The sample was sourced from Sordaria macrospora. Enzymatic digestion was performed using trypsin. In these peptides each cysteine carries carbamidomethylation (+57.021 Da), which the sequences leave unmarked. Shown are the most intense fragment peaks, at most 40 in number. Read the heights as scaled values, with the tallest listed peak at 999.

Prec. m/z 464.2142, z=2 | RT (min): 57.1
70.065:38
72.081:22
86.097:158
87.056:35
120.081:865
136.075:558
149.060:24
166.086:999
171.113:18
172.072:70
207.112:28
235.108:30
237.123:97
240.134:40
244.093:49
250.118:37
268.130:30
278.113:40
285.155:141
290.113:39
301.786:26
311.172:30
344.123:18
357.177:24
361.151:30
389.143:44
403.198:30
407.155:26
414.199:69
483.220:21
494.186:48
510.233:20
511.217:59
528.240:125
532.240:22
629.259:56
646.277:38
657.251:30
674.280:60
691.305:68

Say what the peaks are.
166.086: y1 +F, 237.123: y2 +A, 172.072: b2 +NG, 285.155: b3 +L, 414.199: b4 +E, 528.240: b5 +N, 691.305: b6 +Y, 268.130: b3-17, 510.233: b5-18, 511.217: b5-17, 674.280: b6-17, 87.056: a1, 171.113: internal GL, 207.112: internal YA-28, 235.108: internal YA, 244.093: internal EN, 250.118: internal NY-28, 278.113: internal NY, 357.177: internal LEN, 389.143: internal ENY-18, 407.155: internal ENY, 86.097: imm(L/I), 120.081: imm(F), 136.075: imm(Y)

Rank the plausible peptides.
{"NGLENYAF": 0.99}

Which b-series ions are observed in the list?
b2, b3, b4, b5 and b6.

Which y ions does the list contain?
y1 and y2.

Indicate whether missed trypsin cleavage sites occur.
It has none.

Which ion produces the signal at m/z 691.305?
That's b6 at m/z 691.305, in other words the first 6 residues (NGLENY), charge 1+.